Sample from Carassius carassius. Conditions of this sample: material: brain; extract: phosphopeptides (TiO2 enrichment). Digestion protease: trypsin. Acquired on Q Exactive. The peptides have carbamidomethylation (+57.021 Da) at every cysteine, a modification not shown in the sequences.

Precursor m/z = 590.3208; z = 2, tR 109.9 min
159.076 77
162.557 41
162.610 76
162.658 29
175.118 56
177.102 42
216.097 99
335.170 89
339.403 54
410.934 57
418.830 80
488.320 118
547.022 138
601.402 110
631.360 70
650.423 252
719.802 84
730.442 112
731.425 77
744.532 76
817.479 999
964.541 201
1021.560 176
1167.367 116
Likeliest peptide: TGGFSEILSLR (very strong, 99%)
Modified residues: none; Calculated monoisotopic mass: 1178.6295 Da; Intensity explained: 60%; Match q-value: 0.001; Peptide ends: one end was not made by the enzyme
Peak assignments:
159.076  b2
175.118  y1
216.097  b3
488.320  y4
601.402  y5
730.442  y6
817.479  y7
964.541  y8
1021.560  y9